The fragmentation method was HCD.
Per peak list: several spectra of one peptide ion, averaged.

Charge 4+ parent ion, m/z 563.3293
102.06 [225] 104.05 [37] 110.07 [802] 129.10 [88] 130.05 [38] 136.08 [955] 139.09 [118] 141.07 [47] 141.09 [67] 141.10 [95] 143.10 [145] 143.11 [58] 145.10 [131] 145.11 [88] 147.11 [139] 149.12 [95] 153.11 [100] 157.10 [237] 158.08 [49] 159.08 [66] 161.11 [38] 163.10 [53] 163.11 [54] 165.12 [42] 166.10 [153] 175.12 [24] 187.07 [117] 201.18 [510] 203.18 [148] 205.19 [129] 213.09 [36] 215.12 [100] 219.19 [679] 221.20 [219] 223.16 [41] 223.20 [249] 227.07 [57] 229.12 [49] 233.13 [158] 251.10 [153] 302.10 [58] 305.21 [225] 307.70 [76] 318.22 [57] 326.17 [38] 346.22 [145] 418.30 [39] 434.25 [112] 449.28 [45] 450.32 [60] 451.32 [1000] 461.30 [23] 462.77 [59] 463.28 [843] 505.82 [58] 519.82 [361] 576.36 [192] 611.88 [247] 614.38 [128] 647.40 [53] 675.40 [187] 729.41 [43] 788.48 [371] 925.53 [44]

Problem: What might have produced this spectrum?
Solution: [+304.2054]-EAGIIHILALGEDYK[+304.2054], probability 99%

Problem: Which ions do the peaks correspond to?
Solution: {"451.32": "y1", "136.08": "Imm-Y", "463.28": "b6(2+)", "110.07": "Imm-H", "788.48": "b5", "519.82": "b7(2+)", "611.88": "b9(2+)", "102.06": "Imm-E", "305.21": "whole tag", "576.36": "b8(2+)", "675.40": "b4", "614.38": "y2", "187.07": "internal GE", "434.25": "b1", "307.70": "y2(2+)", "159.08": "internal GE-CO", "302.10": "internal GED", "647.40": "a4", "729.41": "y3"}

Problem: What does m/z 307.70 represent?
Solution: m/z 307.70 is labelled y2(2+), which refers to the last 2 residues (YK), charge 2+.